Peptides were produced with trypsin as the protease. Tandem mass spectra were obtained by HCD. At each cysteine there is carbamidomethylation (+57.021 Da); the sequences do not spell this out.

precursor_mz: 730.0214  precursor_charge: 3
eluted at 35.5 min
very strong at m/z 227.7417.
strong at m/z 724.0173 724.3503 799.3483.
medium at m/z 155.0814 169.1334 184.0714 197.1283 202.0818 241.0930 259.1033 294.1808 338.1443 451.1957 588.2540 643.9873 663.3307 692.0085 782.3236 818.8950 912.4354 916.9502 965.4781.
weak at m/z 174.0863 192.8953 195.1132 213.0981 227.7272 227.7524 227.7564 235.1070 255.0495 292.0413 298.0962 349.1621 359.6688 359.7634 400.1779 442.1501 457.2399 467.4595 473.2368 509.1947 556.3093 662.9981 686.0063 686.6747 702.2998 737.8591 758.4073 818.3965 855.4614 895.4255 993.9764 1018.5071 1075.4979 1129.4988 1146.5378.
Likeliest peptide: GGSGPPVYVDLAYIPNHCSGK
Match confidence: 99%
Modifications: only the fixed ones; Elemental formula: C97H146N26O30S; Explained intensity: 62%; Bond coverage: 12 of 20; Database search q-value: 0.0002; Observed mass: 2187.042 Da
Ions assigned: GP internal 155.0814 | PV-CO internal 169.1334 | a3 174.0863 | b3-H2O 184.0714 | PP internal 195.1132 | PV internal 197.1283 | b3 202.0818 | AY internal 235.1070 | b4-H2O 241.0930 | b4 259.1033 | PPV internal 294.1808 | HC internal 298.0962 | b5-H2O 338.1443 | PNH internal 349.1621 | y7²⁺ 400.1779 | HCSG internal 442.1501 | y4 451.1957 | PNHC internal 509.1947 | PPVYV internal 556.3093 | y5 588.2540 | y18³⁺ 662.9981 | y18³⁺ M+1 663.3307 | y19³⁺ 692.0085 | y6 702.2998 | parent-H2O³⁺ 724.0173 | parent-NH3³⁺ 724.3503 | y7-NH3 782.3236 | y7 799.3483 | y14²⁺ 818.8950 | y8 912.4354 | y16²⁺ 916.9502 | y17²⁺ 965.4781 | y9 1075.4979 | y10-NH3 1129.4988 | y10 1146.5378